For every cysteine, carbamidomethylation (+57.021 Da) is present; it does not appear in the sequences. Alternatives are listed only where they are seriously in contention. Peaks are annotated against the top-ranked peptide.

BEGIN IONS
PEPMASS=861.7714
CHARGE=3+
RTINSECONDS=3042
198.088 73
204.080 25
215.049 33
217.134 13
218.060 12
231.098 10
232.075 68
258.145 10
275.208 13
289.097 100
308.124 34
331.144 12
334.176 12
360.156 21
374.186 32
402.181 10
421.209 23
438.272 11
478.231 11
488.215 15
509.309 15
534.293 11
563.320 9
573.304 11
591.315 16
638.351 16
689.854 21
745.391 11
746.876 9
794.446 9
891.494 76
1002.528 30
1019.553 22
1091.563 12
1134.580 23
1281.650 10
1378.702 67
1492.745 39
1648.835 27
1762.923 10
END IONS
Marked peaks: 275.208 -> y2 | 438.272 -> y3 | 509.309 -> y4 | 638.351 -> y5 | 794.446 -> y7 | 891.494 -> y8 | 1019.553 -> y9 | 1134.580 -> y10 | 1281.650 -> y11 | 1378.702 -> y12 | 689.854 -> y12++ | 1492.745 -> y13 | 746.876 -> y13++ | 1648.835 -> y15 | 232.075 -> b2 | 289.097 -> b3 | 402.181 -> b4 | 1091.563 -> b11 | 1002.528 -> y9-NH3 | 204.080 -> a2 | 374.186 -> a4 | 218.060 -> internal CG | 258.145 -> internal GIS | 308.124 -> internal SGY | 331.144 -> internal CGI | 334.176 -> internal GYL | 360.156 -> internal PFD | 421.209 -> internal ISGY | 488.215 -> internal PFDQ
Ranked matches: {"ACGISGYLLGVNPFDQPGVEAYKK": "99%"}
PTMs: only the fixed ones | Calculated monoisotopic mass: 2582.2839 Da | Precursor error: +3.3 ppm | Matched intensity: 79% | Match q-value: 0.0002 | Neutral mass: 2582.292 Da | Residues the ladder does not order: A1-C2, S5-L9, G10-V11, G18-V19

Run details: Protein cleavage by trypsin. Fragmentation was carried out by HCD, with Q Exactive as the instrument.